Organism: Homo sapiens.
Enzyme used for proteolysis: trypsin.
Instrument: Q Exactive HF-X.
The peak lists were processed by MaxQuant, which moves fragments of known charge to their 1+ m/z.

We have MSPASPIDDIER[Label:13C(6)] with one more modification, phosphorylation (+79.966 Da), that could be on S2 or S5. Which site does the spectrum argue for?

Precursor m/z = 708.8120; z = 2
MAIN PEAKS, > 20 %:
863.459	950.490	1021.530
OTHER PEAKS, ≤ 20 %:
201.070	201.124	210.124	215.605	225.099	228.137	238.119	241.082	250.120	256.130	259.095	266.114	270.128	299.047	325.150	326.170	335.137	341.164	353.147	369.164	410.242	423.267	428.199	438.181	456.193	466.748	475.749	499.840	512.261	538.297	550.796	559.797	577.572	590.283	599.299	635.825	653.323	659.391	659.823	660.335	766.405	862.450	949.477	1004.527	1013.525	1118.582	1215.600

Placement on S2 fits y8 at 950.490, y9 at 1021.530 and y10 at 1118.582; placement on S5 does not. The modification lies on S2, hence MS[Phospho]PASPIDDIER[Label:13C(6)].

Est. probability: 0.99
Peaks accounted for: 201.070 [b2-98], 238.119 [int(PAS-18)], 256.130 [int(PAS)], 299.047 [b2], 326.170 [int(PID)], 369.164 [b4-98], 423.267 [y3], 456.193 [b5-98], 466.748 [y8-18(2+)], 475.749 [y8(2+)], 538.297 [y4], 550.796 [y10-18(2+)], 559.797 [y10(2+)], 653.323 [y5], 659.823 [p-98(2+)], 660.335 [p-98(2+) isotope], 766.405 [y6], 863.459 [y7], 950.490 [y8], 1021.530 [y9], 1118.582 [y10]